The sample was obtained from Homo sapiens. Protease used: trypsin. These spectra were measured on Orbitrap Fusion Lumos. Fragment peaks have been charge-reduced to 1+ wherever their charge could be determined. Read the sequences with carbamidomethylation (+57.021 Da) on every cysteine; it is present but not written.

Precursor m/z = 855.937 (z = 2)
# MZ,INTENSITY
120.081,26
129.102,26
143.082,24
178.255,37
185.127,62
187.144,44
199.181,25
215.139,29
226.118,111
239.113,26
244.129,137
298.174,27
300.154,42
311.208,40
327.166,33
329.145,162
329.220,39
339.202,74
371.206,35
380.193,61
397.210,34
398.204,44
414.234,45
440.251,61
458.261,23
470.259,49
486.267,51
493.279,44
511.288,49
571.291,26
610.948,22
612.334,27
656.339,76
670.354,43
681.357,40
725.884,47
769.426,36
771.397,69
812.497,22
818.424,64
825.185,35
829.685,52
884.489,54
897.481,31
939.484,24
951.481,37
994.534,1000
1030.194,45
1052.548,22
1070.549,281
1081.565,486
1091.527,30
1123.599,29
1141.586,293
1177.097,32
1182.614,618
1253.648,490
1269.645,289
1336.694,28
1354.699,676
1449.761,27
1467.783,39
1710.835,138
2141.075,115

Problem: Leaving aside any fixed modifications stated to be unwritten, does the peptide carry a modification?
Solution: Yes. Reportable: a heavy SILAC label on R15.

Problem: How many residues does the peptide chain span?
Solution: A total of 15 residues.

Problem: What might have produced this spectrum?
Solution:
1) VDNIQAGELTEGIWR[+10.0083] - 99%

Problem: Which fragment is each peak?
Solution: y1 at 185.13 | b3 at 329.15 | y2 at 371.21 | y10++ at 571.29 | y5 at 670.35 | y6 at 771.40 | y7 at 884.49 | y9-H2O at 1052.55 | y9 at 1070.55 | y10 at 1141.59 | y11 at 1269.65

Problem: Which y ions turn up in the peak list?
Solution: y1, y2, y5, y6, y7, y9, y10 and y11.

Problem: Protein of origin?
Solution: FACT complex subunit SSRP1 (SSRP1, Q08945), residues 40 to 54.